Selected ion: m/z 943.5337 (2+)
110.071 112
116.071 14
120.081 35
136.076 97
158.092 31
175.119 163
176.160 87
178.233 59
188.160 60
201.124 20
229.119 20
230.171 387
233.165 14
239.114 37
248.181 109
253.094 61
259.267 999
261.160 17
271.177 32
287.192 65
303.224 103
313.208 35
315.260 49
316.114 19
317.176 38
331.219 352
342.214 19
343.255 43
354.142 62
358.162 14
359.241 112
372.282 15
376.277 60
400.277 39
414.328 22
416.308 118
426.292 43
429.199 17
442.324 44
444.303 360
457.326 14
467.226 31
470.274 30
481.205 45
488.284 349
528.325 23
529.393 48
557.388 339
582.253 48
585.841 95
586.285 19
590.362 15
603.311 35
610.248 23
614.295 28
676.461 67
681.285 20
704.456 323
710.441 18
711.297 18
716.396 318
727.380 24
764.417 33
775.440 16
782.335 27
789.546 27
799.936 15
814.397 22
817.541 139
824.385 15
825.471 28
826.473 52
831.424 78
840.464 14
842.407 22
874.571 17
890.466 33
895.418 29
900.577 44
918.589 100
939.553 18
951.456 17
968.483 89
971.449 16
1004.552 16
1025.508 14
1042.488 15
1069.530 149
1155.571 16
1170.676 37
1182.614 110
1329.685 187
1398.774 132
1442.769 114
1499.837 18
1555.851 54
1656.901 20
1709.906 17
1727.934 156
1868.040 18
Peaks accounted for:
175.119 y_1 +R
359.241 y_3 +AL
488.284 y_4 +E
603.311 y_5 +D
716.396 y_6 +L
831.424 y_7 +D
968.483 y_8 +H
1069.530 y_9 +T
1182.614 y_10 +I
1329.685 y_11 +F
1442.769 y_12 +I
1555.851 y_13 +I
331.219 b_1 +(tmt)-T
444.303 b_2 +I
557.388 b_3 +I
704.456 b_4 +F
817.541 b_5 +I
918.589 b_6 +T
528.325 b_7++ +H
1170.676 b_8 +D
585.841 b_8++
764.417 b_11++ +LDE
799.936 b_12++ +A
158.092 y_1-NH3
271.177 y_2-NH3
342.214 y_3-NH3
470.274 y_4-H2O
586.285 y_5-NH3
814.397 y_7-NH3
951.456 y_8-NH3
426.292 b_2-H2O
900.577 b_6-H2O
303.224 a_1
416.308 a_2
529.393 a_3
676.461 a_4
789.546 a_5
201.124 internal-DL-CO
229.119 internal-DL
233.165 internal-IF-CO
239.114 internal-TH
253.094 internal-HD
261.160 internal-IF
316.114 internal-DEA
354.142 internal-THD
358.162 internal-LDE
429.199 internal-LDEA
467.226 internal-ITHD
481.205 internal-HDLD
110.071 Imm-H
120.081 Imm-F
230.171 cleaved tag
Interpretation: (tmt)-TIIFITHDLDEALR
P(correct): 0.99
Could also be: none in contention
Modifications: a TMT 6/10/11-plex tag on the N-terminus
Molecular formula: C83[13C]4H141N20[15N]O25
Monoisotopic mass: 1885.0512 Da
Mass error: +0.9 ppm
Share of listed intensity explained: 65%
Taxon: Bacillus subtilis
Observed mass: 1885.053 Da
Order not fixed by the main ion series: none

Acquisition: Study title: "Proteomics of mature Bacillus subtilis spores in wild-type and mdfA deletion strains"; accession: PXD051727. The origin of the sample is Bacillus subtilis PY79. Sample details: strain: PY79; material: mature spores; extract: high pH reversed-phase peptide fraction; fraction: 5. Digestion enzyme: trypsin. Which instrument? Orbitrap Fusion.